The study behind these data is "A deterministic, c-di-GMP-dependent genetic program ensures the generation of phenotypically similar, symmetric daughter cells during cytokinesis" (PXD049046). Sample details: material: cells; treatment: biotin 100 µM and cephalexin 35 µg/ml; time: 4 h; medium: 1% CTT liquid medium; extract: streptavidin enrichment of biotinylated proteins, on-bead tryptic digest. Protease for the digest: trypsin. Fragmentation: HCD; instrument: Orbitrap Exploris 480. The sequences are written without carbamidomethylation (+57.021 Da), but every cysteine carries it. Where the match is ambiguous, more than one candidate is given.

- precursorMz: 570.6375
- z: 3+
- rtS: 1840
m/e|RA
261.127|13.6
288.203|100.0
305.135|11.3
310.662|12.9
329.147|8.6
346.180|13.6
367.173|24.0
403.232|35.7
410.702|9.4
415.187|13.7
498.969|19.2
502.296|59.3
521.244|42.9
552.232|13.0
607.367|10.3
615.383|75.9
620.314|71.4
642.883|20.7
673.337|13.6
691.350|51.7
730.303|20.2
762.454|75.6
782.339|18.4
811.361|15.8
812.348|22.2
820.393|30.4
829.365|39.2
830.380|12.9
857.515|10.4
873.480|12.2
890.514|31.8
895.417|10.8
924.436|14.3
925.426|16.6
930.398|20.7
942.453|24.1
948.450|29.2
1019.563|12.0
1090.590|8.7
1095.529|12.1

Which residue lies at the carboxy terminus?
Arginine [R].

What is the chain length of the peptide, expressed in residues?
A total of 15 residues.

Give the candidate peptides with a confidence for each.
HTQPGVAEQFLVDLR (very high, 99%)

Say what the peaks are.
| m/z | ion |
|---|---|
| 261.127 | b5++ |
| 288.203 | y2 |
| 310.662 | b6++ |
| 329.147 | int(AEQ) |
| 346.180 | b7++ |
| 367.173 | b3 |
| 403.232 | y3 |
| 410.702 | b8++ |
| 502.296 | y4 |
| 521.244 | b5 |
| 615.383 | y5 |
| 620.314 | b6 |
| 673.337 | b7-H2O |
| 691.350 | b7 |
| 762.454 | y6 |
| 820.393 | b8 |
| 873.480 | y7-NH3 |
| 890.514 | y7 |
| 948.450 | b9 |
| 1019.563 | y8 |
| 1090.590 | y9 |
| 1095.529 | b10 |

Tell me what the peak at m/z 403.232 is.
The ion observed at m/z 403.232 is y3. It represents the last 3 residues (DLR), charge 1+.

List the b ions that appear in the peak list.
b3, b5, b6, b7, b8, b9 and b10.